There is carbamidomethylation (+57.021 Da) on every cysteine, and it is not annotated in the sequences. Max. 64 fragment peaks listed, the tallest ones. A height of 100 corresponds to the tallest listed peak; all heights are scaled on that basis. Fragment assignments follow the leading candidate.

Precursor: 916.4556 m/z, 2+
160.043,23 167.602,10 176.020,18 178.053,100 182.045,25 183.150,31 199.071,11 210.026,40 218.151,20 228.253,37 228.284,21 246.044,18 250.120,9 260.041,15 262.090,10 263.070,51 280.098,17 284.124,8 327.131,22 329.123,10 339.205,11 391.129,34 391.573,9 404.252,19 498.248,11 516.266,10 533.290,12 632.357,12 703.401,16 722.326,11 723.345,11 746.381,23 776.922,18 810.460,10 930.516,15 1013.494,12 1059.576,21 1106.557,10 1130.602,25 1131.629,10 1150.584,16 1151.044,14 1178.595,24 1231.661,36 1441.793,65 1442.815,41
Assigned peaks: 218.151 [y2], 404.252 [y4], 533.290 [y5], 632.357 [y6], 703.401 [y7], 930.516 [y9], 1059.576 [y10], 1130.602 [y11], 1231.661 [y12], 1441.793 [y14], 263.070 [b2], 391.129 [b3], 516.266 [y5-NH3], 776.922 [y15-NH3²⁺], 199.071 [b2-CH4SO], 327.131 [b3-CH4SO], 339.205 [int. QPI]
Peptide call: DM(ox)QPITAENLAVESVAK
How sure: 0.90
Competing matches: -
Formula: C77H130N20O29S | Calculated mass: 1830.9033 Da | Mass error: -3.6 ppm | Matched intensity: 40% | Backbone bonds with an ion: 11 of 16 | Order not shown by the fragments: D1-M2, P4-I5, N9-L10, S14-V15, A16-K17

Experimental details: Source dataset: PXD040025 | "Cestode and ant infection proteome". This one is from Temnothorax nylanderi. Haemolymph in ammonium bicarbonate, reduced (DTT), alkylated (iodoacetamide), LysC/trypsin digested, C18 StageTip; nanoLC 50 cm C18, 90 min gradient, Orbitrap Exploris 480 Top20 DDA with HCD. The protein sample was treated with trypsin for digestion. Ions fragmented via HCD.